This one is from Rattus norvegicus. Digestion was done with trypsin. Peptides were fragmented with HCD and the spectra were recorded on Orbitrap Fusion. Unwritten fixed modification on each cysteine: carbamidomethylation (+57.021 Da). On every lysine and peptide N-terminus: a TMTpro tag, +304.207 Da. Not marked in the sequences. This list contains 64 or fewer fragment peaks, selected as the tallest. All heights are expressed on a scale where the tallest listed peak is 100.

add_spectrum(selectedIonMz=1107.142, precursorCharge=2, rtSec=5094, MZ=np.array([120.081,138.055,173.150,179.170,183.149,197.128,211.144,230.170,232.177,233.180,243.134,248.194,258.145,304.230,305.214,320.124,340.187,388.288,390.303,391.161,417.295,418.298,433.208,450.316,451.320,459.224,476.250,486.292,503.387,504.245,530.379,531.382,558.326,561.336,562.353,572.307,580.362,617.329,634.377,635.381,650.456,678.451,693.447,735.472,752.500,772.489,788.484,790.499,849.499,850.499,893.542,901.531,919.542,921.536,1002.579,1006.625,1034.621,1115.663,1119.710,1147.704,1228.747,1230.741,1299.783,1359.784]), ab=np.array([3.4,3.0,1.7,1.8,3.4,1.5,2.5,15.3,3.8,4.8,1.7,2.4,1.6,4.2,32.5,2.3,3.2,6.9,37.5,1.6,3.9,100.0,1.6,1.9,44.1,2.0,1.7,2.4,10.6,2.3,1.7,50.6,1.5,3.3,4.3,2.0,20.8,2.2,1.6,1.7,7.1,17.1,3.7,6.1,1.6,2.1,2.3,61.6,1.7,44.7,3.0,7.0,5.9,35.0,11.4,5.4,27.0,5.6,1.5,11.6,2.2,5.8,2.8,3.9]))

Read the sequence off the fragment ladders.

For precursor m/z 1107.142 and charge 2+: neutral mass 2212.269 Da.

Here is the y series, read from the C-terminus and starting from water plus a proton (19.018):
y1 451.320: +432.302 = K(+304.21)
y2 580.362: +129.042 = E
y3 693.447: +113.085 = L/I
y4 790.499: +97.052 = P
y5 919.542: +129.043 = E
MH+ minus the last y ion: 1293.73 = a gap, not read here

Here is the b series, read from the N-terminus and starting from a proton (1.007):
b1 418.298: +417.291 = L/I with the terminal +304.21
b2 531.382: +113.084 = L/I
b3 678.451: +147.069 = F
b4 735.472: +57.021 = G
b5 850.499: +115.027 = D
b6 921.536: +71.037 = A
b7 1034.621: +113.085 = L/I
b8 1147.704: +113.083 = L/I

Across the two ladders, b 1147.704 to the complement of y 919.542: 147.04 = M(+15.99)

Record: peptide LIFGDALLM[Oxidation]EPLEK, matched; mass 2212.267 Da, calculated. The steps do not tell L from I, so the letters chosen there are not shown by the ladders.

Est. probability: 99%
Assignments:
* 120.081 = imm(F)
* 183.149 = int PL-CO
* 211.144 = int PL
* 243.134 = int LE
* 305.214 = whole tag
* 320.124 = int FGD
* 340.187 = int EPL
* 390.303 = a1
* 391.161 = int FGDA
* 418.298 = b1
* 433.208 = int IFGD
* 451.320 = y1
* 503.387 = a2
* 531.382 = b2
* 562.353 = y2-H2O
* 580.362 = y2
* 650.456 = a3
* 678.451 = b3
* 693.447 = y3
* 735.472 = b4
* 772.489 = y4-H2O
* 790.499 = y4
* 850.499 = b5
* 893.542 = a6
* 901.531 = y5-H2O
* 919.542 = y5
* 921.536 = b6
* 1002.579 = y6-CH4SO
* 1006.625 = a7
* 1034.621 = b7
* 1115.663 = y7-CH4SO
* 1119.710 = a8
* 1147.704 = b8
* 1228.747 = y8-CH4SO
* 1230.741 = b9-CH4SO
* 1299.783 = y9-CH4SO
* 1359.784 = b10-CH4SO